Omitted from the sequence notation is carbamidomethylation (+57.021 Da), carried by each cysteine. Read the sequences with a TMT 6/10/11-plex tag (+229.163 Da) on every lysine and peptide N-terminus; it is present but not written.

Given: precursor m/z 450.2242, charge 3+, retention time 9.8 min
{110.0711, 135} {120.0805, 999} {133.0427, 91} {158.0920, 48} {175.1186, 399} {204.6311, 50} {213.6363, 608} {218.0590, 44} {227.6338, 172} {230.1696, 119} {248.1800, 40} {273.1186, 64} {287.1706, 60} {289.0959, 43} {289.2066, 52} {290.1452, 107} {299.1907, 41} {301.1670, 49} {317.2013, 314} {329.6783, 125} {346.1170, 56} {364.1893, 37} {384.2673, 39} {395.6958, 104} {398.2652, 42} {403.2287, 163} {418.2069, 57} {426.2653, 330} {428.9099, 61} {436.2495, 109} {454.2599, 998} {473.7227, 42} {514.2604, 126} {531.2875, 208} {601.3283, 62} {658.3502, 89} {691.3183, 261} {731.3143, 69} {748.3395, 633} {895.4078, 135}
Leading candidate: SHFGCQIDR
Confidence: 99%
Formula: C54[13C]4H90N17[15N]O17S
Precursor mass error: -3.6 ppm
Bonds covered: 8 of 8
Species: Chaetomium thermophilum
Annotated peaks:
- y1, 175.1186
- y2, 290.1452
- y3, 403.2287
- y4, 531.2875
- y5, 691.3183
- y6, 748.3395
- y7, 895.4078
- b1, 317.2013
- b2, 454.2599
- b2++, 227.6338
- b3, 601.3283
- b3++, 301.1670
- b4, 658.3502
- b4++, 329.6783
- b6++, 473.7227
- y1-NH3, 158.0920
- y2-NH3, 273.1186
- y4-NH3, 514.2604
- y6-NH3, 731.3143
- b2-H2O, 436.2495
- a1, 289.2066
- a2, 426.2653
- GC internal, 218.0590
- CQ internal, 289.0959
- GCQ internal, 346.1170
- imm H, 110.0711
- imm F, 120.0805
- imm C(cam), 133.0427
- intact tag, 230.1696

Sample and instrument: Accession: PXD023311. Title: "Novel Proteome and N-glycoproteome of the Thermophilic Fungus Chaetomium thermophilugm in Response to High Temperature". The specimen is from Thermochaetoides thermophila. Proteolytic enzyme: trypsin. Instrument = Q Exactive Plus; fragmentation = HCD.